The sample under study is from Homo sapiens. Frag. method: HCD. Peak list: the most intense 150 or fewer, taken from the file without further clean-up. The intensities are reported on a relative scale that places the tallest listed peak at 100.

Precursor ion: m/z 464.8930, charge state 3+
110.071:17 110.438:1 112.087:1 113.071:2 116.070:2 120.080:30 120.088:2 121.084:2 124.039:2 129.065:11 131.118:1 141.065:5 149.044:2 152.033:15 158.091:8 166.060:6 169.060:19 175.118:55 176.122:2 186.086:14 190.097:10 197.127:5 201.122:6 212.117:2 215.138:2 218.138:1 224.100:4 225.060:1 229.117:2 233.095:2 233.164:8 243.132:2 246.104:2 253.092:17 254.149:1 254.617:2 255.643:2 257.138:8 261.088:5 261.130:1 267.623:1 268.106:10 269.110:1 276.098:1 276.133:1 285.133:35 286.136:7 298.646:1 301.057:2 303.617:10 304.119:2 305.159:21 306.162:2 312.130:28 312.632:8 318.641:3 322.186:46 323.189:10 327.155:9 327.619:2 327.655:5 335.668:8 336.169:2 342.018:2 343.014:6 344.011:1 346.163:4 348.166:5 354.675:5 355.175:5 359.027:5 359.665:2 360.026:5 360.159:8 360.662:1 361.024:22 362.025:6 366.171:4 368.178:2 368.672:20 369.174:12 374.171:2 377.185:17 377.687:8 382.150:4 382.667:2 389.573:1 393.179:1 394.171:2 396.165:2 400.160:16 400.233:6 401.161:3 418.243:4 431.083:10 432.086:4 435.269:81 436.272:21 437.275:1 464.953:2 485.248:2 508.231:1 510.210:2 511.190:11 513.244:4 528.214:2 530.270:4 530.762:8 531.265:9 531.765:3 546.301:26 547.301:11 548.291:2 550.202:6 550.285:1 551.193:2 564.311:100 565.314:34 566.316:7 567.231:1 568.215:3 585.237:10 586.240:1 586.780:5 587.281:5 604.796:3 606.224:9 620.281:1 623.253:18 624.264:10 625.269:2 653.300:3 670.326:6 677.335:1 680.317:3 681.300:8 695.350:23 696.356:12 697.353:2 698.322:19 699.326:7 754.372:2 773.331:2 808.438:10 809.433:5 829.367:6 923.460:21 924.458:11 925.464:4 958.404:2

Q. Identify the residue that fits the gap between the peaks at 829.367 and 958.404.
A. The distance between the peaks is 129.037, which fits the residue mass of glutamate (E), 129.043.

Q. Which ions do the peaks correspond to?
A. 175.118: y(1) +R; 322.186: y(2) +F; 435.269: y(3) +L; 218.138: y(3)²⁺; 564.311: y(4) +E; 695.350: y(5) +M; 808.438: y(6) +L; 923.460: y(7) +D; 530.762: y(8)²⁺ +H; 186.086: b(2) +GQ; 585.237: b(5) +FHD; 698.322: b(6) +L; 829.367: b(7) +M; 958.404: b(8) +E; 418.243: y(3)-NH3; 546.301: y(4)-H2O; 677.335: y(5)-H2O; 169.060: b(2)-NH3; 567.231: b(5)-H2O; 568.215: b(5)-NH3; 680.317: b(6)-H2O; 681.300: b(6)-NH3; 158.091: a(2); 305.159: a(3); 670.326: a(6); 201.122: int. DL-CO; 215.138: int. EL-CO; 229.117: int. DL; 233.095: int. ME-CO; 243.132: int. EL; 253.092: int. HD; 257.138: int. FH-CO; 261.088: int. ME; 276.133: int. QF; 285.133: int. FH; 360.159: int. DLM; 374.171: int. LME; 400.160: int. FHD; 513.244: int. FHDL; 528.214: int. QFHD; 110.071: H immonium; 112.087: R-NH3 immonium; 120.080: F immonium; 121.084: F immonium isotope; 176.122: y(1) isotope; 286.136: int. FH isotope; 306.162: a(3) isotope; 323.189: y(2) isotope; 401.161: int. FHD isotope; 436.272: y(3) isotope; 437.275: y(3) 2nd isotope; 531.265: y(8)²⁺ isotope; 531.765: y(8)²⁺ 2nd isotope; 547.301: y(4)-H2O isotope; 565.314: y(4) isotope; 566.316: y(4) 2nd isotope; 586.240: b(5) isotope; 696.356: y(5) isotope; 697.353: y(5) 2nd isotope; 699.326: b(6) isotope; 924.458: y(7) isotope; 925.464: y(7) 2nd isotope

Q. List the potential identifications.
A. GQFHDLMELFR
Probability correct: 99%